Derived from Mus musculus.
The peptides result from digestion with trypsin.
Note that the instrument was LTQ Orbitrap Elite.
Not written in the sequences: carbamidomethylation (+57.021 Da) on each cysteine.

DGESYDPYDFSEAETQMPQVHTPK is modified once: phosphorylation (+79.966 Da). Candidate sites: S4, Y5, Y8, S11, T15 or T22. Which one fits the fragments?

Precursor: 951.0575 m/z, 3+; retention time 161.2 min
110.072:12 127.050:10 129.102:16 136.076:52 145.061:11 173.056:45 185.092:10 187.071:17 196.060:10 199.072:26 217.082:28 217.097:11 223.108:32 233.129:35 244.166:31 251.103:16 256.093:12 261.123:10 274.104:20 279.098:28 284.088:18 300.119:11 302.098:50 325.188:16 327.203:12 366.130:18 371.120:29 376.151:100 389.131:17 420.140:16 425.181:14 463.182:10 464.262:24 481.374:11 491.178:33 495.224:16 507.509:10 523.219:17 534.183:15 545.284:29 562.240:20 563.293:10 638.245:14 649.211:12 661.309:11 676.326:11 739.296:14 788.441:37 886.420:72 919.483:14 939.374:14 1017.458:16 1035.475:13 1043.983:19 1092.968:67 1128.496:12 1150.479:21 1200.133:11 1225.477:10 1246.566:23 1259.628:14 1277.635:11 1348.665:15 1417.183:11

Site: T22. Peptide: DGESYDPYDFSEAETQMPQVHT(ph)PK. y4 at 562.240, y7 at 886.420 and y8 at 1017.458: consistent with T22, not with T15. There is a fit between y4 at 562.240, y7 at 886.420 and y10 at 1246.566 and T22, and none between y4 at 562.240, y7 at 886.420 and y10 at 1246.566 and S11. y4 at 562.240, y7 at 886.420 and y10 at 1246.566 will fit T22 but will not fit Y8.

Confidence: 0.99
Peaks accounted for:
110.072: immonium H
129.102: y1-H2O
136.076: immonium Y
145.061: a2
173.056: b2
187.071: int(GE)
199.072: int(ES-H2O)
217.082: int(ES)
223.108: int(SY-CO)
233.129: int(PY-CO)
244.166: y2
251.103: int(SY)
261.123: int(PY)
274.104: a3
279.098: int(YD)
284.088: b3-H2O
302.098: b3
325.188: int(PQV)
327.203: y3-H3PO4
366.130: int(SYD)
371.120: b4-H2O
376.151: int(YDP)
389.131: b4
425.181: y3
463.182: int(SYDP)
464.262: y4-H3PO4
491.178: int(DPYD)
523.219: int(PYDF)
534.183: b5-H2O
562.240: y4
649.211: b6-H2O
661.309: y5
739.296: int(PYDFSE)
788.441: y7-H3PO4
886.420: y7
919.483: y8-H3PO4
1017.458: y8
1043.983: y18-H3PO4^2
1092.968: y18^2
1128.496: y9-NH3
1150.479: y19^2
1246.566: y10
1277.635: y11-H3PO4
1348.665: y12-H3PO4